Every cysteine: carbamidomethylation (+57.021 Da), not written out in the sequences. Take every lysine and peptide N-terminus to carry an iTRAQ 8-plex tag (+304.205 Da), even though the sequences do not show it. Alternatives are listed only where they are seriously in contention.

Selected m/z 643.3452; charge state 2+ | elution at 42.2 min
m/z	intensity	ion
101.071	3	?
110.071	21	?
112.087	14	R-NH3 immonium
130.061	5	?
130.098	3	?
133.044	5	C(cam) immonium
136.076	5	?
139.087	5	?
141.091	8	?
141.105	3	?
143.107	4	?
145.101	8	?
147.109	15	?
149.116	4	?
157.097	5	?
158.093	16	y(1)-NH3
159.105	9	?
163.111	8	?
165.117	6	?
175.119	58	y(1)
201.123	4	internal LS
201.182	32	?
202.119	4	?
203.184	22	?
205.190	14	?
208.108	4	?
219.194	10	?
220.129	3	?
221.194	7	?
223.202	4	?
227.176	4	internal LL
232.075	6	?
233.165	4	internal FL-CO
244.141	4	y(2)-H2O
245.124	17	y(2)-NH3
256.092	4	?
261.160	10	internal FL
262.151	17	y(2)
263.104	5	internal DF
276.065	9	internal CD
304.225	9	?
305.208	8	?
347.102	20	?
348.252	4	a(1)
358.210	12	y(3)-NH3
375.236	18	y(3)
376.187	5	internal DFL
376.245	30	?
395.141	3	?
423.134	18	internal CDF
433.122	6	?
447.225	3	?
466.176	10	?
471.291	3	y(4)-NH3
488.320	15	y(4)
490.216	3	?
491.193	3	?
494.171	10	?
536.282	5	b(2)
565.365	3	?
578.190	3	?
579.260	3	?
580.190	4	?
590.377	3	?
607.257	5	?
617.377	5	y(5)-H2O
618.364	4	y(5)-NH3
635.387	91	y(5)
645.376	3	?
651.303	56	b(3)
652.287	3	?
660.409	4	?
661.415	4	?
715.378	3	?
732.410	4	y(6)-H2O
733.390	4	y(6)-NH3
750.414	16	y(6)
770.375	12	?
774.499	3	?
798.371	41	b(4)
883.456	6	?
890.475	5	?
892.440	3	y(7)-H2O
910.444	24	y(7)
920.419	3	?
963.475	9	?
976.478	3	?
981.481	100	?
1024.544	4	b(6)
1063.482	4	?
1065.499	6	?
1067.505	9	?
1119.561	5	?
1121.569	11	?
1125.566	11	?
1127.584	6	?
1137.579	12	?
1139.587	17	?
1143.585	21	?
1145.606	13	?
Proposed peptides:
- ACDFLLSR: 99%
Formula: C49[13C]7H92N15[15N]O16S
Mass error: -3.5 ppm
Share of listed intensity explained: 44%
Precursor neutral mass: 1284.676 Da

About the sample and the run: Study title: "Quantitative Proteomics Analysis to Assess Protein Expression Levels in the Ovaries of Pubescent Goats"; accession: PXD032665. The sample originates from Capra hircus. Sample details: strain: Anhui white goat; material: ovary; itraq mix: prepubertal and pubertal ovaries. Enzymatic digestion was performed using trypsin. Acquisition was done on Q Exactive HF.